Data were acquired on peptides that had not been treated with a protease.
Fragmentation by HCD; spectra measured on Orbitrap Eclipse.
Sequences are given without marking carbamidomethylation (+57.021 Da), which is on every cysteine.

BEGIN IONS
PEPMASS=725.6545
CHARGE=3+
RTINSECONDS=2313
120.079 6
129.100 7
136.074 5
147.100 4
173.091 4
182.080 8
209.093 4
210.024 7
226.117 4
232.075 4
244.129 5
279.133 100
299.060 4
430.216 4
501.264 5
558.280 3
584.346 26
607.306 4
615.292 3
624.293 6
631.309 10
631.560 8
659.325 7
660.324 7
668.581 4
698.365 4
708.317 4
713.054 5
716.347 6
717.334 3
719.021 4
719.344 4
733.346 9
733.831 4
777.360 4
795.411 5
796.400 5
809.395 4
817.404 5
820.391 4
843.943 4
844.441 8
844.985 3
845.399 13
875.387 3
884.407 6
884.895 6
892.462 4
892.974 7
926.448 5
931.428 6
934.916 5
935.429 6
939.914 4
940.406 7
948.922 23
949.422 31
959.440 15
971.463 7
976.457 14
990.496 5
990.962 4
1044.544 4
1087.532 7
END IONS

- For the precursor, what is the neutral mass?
  Applying (m/z − 1.00728) × 3 yields 2173.942 Da.

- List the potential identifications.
  RLCAGTGENKCAFSSQEPY
Assignment confidence: almost certain, 99%
Alternative assignments: none

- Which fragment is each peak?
  * 120.08 = immonium F
* 136.07 = immonium Y
* 182.08 = y1
* 232.08 = internal CA
* 279.13 = y2
* 430.22 = b3
* 501.26 = b4
* 558.28 = b5
* 624.29 = b11++
* 659.33 = b6
* 716.35 = b7
* 733.35 = b13++
* 817.40 = a8
* 845.40 = b8
* 875.39 = b16-H2O++
* 884.41 = b16++
* 939.91 = b17-H2O++
* 940.41 = b17-NH3++
* 948.92 = b17++
* 949.42 = b17++ isotope
* 959.44 = b9
* 1087.53 = b10

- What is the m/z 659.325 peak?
  The peak at m/z 659.325 belongs to b6, i.e. the first 6 residues (RLCAGT), charge 1+.

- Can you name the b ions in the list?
  b3, b4, b5, b6, b7, b8, b9, b10, b11, b13, b16 and b17.